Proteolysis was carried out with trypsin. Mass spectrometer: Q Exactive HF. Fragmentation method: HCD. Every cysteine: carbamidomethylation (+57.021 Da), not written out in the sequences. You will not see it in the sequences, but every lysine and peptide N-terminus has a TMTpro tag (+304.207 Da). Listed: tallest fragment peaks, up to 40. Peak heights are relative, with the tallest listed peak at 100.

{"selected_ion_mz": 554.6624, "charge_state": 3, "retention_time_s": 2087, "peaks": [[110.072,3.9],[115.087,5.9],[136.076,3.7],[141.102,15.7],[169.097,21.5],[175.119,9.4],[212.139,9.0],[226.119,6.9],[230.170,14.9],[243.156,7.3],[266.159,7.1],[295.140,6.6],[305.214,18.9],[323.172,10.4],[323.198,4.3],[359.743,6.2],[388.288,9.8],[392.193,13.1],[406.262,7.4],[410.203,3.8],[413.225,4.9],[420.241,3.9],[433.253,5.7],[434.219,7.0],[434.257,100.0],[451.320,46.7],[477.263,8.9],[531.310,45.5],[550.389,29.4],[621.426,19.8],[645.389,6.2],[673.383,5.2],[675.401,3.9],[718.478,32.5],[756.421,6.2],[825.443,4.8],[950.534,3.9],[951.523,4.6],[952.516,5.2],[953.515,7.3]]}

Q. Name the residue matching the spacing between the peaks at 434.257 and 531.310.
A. The step is 97.053; proline (P) has residue mass 97.053 and matches it.

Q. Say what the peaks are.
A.
434.257: b1
451.320: y1
531.310: b2
718.478: y4
550.389: y2
169.097: PA internal
621.426: y3
305.214: whole tag
141.102: PA-CO internal
323.172: PPQ internal
406.262: a1
226.119: PQ internal
756.421: b4
359.743: y4(2+)
825.443: b5-H2O
410.203: PPQS internal

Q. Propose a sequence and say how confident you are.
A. EPPQSTPAVK 99%